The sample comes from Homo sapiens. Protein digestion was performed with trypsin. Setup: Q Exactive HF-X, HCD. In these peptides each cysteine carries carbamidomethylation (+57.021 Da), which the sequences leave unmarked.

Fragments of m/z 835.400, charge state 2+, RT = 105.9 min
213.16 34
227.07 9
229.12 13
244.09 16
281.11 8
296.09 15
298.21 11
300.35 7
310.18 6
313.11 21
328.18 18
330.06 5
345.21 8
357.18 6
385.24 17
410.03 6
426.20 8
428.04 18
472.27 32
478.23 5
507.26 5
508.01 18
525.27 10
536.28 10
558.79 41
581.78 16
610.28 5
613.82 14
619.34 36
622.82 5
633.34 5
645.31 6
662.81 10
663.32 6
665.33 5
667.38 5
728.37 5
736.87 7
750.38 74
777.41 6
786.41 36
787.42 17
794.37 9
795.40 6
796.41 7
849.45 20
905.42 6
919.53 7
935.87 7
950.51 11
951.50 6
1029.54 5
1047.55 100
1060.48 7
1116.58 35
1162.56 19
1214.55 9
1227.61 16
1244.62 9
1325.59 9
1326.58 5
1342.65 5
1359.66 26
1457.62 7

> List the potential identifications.
VLDQS(+79.97)PTVMFSSFK(+4.03) (near certain, 99%)

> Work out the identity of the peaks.
1047.55 (y9), 750.38 (y6), 558.79 (y10-H3PO4^2+), 619.34 (y5), 786.41 (precursor-H3PO4^2+), 1116.58 (y10-H3PO4), 213.16 (b2), 472.27 (y4), 1359.66 (y12-H3PO4), 849.45 (y7), 328.18 (b3), 385.24 (y3), 244.09 (int DQ), 229.12 (int LD), 298.21 (y2), 525.27 (b5-H3PO4), 662.81 (y11-H2O^2+), 1325.59 (y11-NH3), 1214.55 (y10), 1244.62 (y11-H3PO4), 736.87 (y13-H3PO4^2+), 357.18 (int LDQ), 663.32 (int PTVMFS), 622.82 (y11-H3PO4^2+), 1029.54 (y9-H2O)

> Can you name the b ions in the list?
b2 and b3.

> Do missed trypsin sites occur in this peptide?
Count: 0.

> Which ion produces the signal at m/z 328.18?
For m/z 328.18, the assignment is b3: the first 3 residues (VLD), charge 1+.